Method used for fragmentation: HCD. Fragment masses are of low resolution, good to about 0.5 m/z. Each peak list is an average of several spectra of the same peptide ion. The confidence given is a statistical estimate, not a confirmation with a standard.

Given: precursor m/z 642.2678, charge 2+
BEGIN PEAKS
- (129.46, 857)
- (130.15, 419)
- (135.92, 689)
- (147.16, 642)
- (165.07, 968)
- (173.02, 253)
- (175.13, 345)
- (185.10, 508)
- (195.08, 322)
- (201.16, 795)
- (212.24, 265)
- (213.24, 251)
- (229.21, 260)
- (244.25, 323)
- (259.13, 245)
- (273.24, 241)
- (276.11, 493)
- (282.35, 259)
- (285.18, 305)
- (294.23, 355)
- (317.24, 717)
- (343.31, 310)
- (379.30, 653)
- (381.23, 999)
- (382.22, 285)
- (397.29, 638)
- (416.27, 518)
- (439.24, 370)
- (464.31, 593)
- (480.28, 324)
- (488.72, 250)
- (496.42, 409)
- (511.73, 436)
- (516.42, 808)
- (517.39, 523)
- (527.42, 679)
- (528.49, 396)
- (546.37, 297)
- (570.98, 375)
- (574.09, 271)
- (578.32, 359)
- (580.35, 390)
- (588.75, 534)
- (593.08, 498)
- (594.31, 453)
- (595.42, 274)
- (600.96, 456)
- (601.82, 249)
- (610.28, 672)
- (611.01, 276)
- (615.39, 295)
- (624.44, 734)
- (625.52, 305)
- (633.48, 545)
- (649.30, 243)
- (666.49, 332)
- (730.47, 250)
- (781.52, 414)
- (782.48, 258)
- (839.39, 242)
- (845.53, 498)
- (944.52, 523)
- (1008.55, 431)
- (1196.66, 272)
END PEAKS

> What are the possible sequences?
#1 M(ox)QYDSYVSM(ox)K, very strong

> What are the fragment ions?
135.92,immonium Y
147.16,y1
259.13,b2-NH3
276.11,b2
294.23,y2
381.23,y3
382.22,y3 iso1
439.24,b3
480.28,y4
633.48,parent-H2O^2+
730.47,y6
845.53,y7
1008.55,y8

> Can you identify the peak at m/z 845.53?
The identity of the m/z 845.53 peak is y7: the last 7 residues (DSYVSMK), charge 1+.

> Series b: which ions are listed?
b2 and b3.